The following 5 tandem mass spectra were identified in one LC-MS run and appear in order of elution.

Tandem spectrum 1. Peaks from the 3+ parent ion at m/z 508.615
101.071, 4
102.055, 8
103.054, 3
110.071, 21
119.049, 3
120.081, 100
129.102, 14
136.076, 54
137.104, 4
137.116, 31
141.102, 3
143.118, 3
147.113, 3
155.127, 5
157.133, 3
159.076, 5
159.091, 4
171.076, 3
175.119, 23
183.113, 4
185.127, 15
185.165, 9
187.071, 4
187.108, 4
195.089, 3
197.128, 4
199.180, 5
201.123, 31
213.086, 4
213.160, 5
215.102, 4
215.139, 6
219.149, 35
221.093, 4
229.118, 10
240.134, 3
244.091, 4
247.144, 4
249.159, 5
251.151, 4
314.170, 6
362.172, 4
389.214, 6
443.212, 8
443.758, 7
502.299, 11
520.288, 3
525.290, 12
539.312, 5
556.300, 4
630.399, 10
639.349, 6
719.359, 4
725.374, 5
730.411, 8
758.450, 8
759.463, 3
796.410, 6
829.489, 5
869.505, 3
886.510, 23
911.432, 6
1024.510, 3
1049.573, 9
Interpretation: FVDLYGAQKIVDR - 0.99
Modified residues: none | Cleavages seen: 10 of 12
Peak assignments: 101.071 Imm-Q, 120.081 Imm-F, 136.076 Imm-Y, 175.119 y1, 185.165 IV-CO internal, 187.108 VD-CO internal, 201.123 DL-CO internal, 213.160 IV internal, 215.102 VD internal, 219.149 a2, 221.093 YG internal, 229.118 DL internal, 247.144 b2, 362.172 b3, 389.214 y3, 443.758 y8++, 502.299 y4, 525.290 y9++, 630.399 y5, 639.349 y11++, 758.450 y6, 829.489 y7, 886.510 y8, 1049.573 y9

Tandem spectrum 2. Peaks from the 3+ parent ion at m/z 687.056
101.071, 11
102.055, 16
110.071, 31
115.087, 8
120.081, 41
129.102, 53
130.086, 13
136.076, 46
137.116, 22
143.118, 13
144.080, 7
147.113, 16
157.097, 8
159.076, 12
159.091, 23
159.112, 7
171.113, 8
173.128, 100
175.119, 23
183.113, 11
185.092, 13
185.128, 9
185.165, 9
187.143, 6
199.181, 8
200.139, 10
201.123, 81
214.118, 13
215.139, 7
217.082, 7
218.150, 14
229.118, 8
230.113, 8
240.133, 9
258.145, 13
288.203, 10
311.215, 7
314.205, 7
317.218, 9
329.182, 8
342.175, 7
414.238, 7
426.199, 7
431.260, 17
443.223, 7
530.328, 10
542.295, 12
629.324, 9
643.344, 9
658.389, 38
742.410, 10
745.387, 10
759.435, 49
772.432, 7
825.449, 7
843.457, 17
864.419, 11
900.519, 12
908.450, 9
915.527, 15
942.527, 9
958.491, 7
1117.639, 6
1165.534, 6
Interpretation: TVLSGAKDAVTTGVTGAVNVAK - 0.99
Modified residues: none | Cleavages seen: 12 of 21
Peak assignments: 129.102 y1-H2O, 130.086 y1-NH3, 143.118 AV-CO internal, 147.113 y1, 157.097 GV internal, 159.076 TG internal, 159.112 y3++, 171.113 AV internal, 173.128 a2, 183.113 b2-H2O, 200.139 y2-H2O, 201.123 b2, 214.118 VN internal, 218.150 y2, 230.113 TGA internal, 240.133 LSG-H2O internal, 258.145 LSG internal, 314.205 b3, 317.218 y3, 329.182 LSGA internal, 342.175 GAVN internal, 414.238 y4-NH3, 431.260 y4, 530.328 y5, 658.389 y7, 742.410 y8-NH3, 759.435 y8, 825.449 b9-H2O, 843.457 b9, 915.527 y10, 942.527 b10

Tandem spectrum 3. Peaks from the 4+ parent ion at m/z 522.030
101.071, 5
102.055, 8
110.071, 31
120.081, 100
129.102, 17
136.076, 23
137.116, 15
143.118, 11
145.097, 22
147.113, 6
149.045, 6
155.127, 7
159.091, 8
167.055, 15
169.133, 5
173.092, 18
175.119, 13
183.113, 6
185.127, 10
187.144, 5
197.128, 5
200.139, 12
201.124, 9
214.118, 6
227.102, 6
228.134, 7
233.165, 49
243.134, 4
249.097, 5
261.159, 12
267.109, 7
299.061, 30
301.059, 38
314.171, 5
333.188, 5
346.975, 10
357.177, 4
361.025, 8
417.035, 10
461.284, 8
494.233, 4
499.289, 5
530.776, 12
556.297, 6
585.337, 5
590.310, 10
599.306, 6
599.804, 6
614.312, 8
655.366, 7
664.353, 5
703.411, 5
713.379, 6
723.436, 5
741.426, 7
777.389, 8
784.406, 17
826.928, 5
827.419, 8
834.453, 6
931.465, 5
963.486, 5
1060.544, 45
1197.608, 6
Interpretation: FLTAVNLEHPEMLEKASR - 0.99
Modified residues: none | Cleavages seen: 11 of 17
Peak assignments: 102.055 Imm-E, 110.071 Imm-H, 120.081 Imm-F, 145.097 TA-CO internal, 173.092 TA internal, 175.119 y1, 200.139 KA internal, 214.118 VN internal, 227.102 PE internal, 228.134 NL internal, 233.165 a2, 243.134 LE internal, 249.097 EH-H2O internal, 261.159 b2, 267.109 EH internal, 333.188 y3, 357.177 NLE internal, 461.284 y4, 494.233 NLEH internal, 530.776 y9++, 599.306 y10++, 599.804 y10++ isotope, 703.411 y6, 741.426 b7-H2O, 777.389 y13++, 826.928 y14++, 834.453 y7, 963.486 y8, 1060.544 y9, 1197.608 y10

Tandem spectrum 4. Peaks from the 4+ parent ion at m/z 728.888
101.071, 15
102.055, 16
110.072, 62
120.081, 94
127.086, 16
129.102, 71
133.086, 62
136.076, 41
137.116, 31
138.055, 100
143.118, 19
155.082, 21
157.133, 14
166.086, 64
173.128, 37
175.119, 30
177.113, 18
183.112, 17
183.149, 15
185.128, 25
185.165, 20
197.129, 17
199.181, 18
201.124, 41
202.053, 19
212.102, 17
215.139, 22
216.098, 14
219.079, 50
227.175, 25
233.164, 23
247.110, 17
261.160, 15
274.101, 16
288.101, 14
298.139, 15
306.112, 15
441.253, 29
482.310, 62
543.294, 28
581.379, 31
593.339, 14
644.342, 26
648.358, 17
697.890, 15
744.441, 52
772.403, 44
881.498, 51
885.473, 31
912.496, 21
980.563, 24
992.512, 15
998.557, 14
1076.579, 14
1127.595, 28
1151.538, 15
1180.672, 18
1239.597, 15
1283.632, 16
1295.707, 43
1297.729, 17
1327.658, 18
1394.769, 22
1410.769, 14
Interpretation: AM[Oxidation]SLSDALKGVTDNVVDTVVHYVPLPR - 0.90
Modified residues: oxidation on M2 | Cleavages seen: 12 of 26
Peak assignments: 110.072 Imm-H, 136.076 Imm-Y, 155.082 b2-CH4SO, 175.119 y1, 219.079 b2, 274.101 SDA internal, 288.101 b3-H2O, 306.112 b3, 441.253 y7++, 482.310 y4, 581.379 y5, 648.358 y11++, 697.890 y12++, 744.441 y6, 881.498 y7, 912.496 y16++, 980.563 y8, 1180.672 y10, 1295.707 y11, 1394.769 y12

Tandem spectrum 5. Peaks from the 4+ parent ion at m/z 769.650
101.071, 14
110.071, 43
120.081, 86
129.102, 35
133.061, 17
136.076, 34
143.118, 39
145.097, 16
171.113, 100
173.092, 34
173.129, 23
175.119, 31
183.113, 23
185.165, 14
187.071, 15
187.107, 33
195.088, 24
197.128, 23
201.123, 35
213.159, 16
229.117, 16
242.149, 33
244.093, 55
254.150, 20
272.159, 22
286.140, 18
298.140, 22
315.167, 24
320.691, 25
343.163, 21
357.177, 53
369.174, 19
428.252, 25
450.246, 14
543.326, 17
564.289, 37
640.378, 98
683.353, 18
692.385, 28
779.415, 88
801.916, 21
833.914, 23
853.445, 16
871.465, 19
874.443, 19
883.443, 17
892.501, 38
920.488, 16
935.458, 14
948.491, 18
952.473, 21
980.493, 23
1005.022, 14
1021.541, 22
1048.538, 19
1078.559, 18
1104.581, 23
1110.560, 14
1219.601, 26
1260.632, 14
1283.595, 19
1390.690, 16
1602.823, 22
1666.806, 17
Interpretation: LGADVTAVEFLGHVGGVGIDM[Oxidation]EISKNFQR - 0.99
Modified residues: oxidation on M21 | Cleavages seen: 15 of 28
Peak assignments: 101.071 Imm-Q, 110.071 Imm-H, 120.081 Imm-F, 143.118 a2, 145.097 TA-CO internal, 171.113 b2, 173.092 TA internal, 173.129 VT-CO internal, 175.119 y1, 183.113 VT-H2O internal, 187.071 AD internal, 195.088 GH internal, 201.123 VT internal, 229.117 VE internal, 242.149 b3, 244.093 GAD internal, 254.150 VTA-H2O internal, 272.159 VTA internal, 286.140 ADV internal, 343.163 GADV internal, 357.177 b4, 450.246 y3, 564.289 y4, 692.385 y5, 779.415 y6, 801.916 y15-CH4SO++, 833.914 y15++, 874.443 y16-H2O++, 883.443 y16++, 892.501 y7, 948.491 y18-CH4SO++, 980.493 y18++, 1021.541 y8, 1078.559 y20-CH4SO++, 1104.581 y9-CH4SO, 1110.560 y20++, 1219.601 y10-CH4SO, 1283.595 y10, 1602.823 y15-CH4SO, 1666.806 y15

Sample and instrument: Origin (species): Homo sapiens. Experimental condition: material: breast tumour tissue (FFPE) spiked with super-SILAC mix. Digested with trypsin. The experiment used HCD for fragmentation.